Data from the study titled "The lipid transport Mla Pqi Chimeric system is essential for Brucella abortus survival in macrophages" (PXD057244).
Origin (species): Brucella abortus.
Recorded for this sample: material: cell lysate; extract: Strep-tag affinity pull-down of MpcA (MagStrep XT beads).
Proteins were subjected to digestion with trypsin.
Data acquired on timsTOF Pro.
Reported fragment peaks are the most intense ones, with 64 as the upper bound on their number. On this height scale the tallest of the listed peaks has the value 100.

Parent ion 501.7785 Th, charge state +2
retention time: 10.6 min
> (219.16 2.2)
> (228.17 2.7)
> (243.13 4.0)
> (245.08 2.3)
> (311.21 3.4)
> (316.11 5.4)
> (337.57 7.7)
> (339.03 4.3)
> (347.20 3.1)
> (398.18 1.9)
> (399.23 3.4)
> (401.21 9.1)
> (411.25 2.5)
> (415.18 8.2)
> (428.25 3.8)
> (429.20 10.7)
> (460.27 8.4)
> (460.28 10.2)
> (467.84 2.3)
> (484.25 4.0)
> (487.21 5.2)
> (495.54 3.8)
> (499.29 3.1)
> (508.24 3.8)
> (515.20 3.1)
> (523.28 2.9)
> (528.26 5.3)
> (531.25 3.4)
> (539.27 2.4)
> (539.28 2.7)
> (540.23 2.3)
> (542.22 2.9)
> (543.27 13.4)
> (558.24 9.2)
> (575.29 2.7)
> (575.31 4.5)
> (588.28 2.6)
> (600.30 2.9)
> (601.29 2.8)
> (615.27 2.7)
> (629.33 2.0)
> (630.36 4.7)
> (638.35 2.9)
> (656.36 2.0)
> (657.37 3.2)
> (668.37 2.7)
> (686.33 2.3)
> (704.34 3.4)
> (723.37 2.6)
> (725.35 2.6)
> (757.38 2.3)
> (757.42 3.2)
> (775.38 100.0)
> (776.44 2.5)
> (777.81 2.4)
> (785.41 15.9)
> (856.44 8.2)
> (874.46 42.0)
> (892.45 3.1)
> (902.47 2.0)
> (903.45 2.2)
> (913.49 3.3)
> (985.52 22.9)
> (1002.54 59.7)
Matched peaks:
228.17	b2
243.13	IE internal
245.08	ED internal
316.11	AED internal
347.20	y3
415.18	VAED internal
428.25	b4
429.20	AEDI internal
460.27	y4
543.27	b5
575.29	y5
638.35	b6-H2O
656.36	b6
686.33	y6-H2O
704.34	y6
757.38	y7-H2O
775.38	y7
785.41	b7
856.44	b8
874.46	y8
1002.54	parent
Best candidate: KVAEDIEAK
Reliability: confident, 99%
Elemental formula: C43H75N11O16 | Calculated monoisotopic mass: 1001.5393 Da | Error: +3.1 ppm | Explained intensity: 63% | Organism: Brucella abortus | Precursor neutral mass: 1001.542 Da | Order not shown by the fragments: none